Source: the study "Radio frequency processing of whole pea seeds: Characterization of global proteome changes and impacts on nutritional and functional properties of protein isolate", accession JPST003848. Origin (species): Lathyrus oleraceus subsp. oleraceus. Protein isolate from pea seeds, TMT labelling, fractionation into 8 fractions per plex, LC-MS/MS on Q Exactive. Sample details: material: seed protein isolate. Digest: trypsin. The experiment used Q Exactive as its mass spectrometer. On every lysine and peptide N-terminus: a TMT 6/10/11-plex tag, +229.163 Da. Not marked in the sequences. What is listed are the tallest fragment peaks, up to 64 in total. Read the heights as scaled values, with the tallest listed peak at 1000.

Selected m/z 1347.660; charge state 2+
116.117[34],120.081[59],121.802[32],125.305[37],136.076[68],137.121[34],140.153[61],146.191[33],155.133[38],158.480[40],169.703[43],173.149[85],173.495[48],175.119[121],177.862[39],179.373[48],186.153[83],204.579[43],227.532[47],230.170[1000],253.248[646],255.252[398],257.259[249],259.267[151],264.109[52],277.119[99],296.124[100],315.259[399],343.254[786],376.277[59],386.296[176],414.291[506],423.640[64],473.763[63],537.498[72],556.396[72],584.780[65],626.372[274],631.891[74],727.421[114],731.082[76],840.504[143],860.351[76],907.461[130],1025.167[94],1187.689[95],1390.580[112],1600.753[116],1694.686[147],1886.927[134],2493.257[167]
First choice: LAPDTLYSEFEYELQGTGFER [0.90]
PTMs: only the fixed ones
Chemical formula: C120[13C]4H181N26[15N]O40
Calculated mass: 2693.3064 Da
Intensity explained: 49%
Precursor neutral mass: 2693.305 Da
Order not shown by the fragments: P3-D4, Y7-E13, L14-E20
Peak annotations:
| m/z | ion |
|---|---|
| 120.081 | immonium F |
| 136.076 | immonium Y |
| 175.119 | y1 |
| 230.170 | tag ion |
| 315.259 | a1 |
| 343.254 | b1 |
| 386.296 | a2 |
| 414.291 | b2 |
| 626.372 | b4 |
| 727.421 | b5 |
| 840.504 | b6 |
| 907.461 | y8 |